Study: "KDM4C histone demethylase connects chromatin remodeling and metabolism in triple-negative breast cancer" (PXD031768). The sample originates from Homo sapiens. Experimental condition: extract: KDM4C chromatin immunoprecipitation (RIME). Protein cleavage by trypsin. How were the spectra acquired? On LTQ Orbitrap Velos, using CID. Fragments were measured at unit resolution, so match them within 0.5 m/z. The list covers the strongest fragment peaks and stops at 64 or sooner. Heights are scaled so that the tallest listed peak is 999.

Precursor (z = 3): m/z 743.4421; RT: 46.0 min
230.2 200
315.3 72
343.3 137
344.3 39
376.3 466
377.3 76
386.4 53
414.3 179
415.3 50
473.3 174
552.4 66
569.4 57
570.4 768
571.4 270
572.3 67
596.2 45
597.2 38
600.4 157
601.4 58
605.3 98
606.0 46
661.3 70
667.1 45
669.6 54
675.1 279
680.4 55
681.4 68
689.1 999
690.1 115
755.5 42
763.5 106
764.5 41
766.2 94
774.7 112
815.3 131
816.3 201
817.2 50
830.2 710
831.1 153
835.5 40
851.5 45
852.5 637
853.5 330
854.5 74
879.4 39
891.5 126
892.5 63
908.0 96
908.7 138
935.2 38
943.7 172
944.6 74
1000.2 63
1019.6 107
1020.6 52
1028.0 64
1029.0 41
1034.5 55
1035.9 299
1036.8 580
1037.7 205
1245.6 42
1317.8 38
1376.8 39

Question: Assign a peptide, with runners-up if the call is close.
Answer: [TMT6plex]-LSWFQQK[TMT6plex]PGQPPK[TMT6plex] 0.99

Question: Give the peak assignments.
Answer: [(315.3, "a1"), (343.3, "b1"), (376.3, "y1"), (377.3, "y1 M+1"), (473.3, "y2"), (552.4, "y3-18"), (570.4, "y3"), (571.4, "y3 M+1"), (600.4, "y11^3+"), (605.3, "y7^2+"), (669.6, "y8^2+"), (681.4, "y4-17"), (689.1, "b7^2+"), (755.5, "y5"), (763.5, "b4"), (764.5, "b4 M+1"), (766.2, "b9^2+"), (830.2, "b10^2+"), (835.5, "y6-17"), (852.5, "y6"), (853.5, "y6 M+1"), (891.5, "b5"), (892.5, "b5 M+1"), (943.7, "y12^2+"), (1019.6, "b6"), (1020.6, "b6 M+1"), (1376.8, "b7")]

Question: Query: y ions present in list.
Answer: y1, y2, y3, y5, y6, y7, y8, y11 and y12.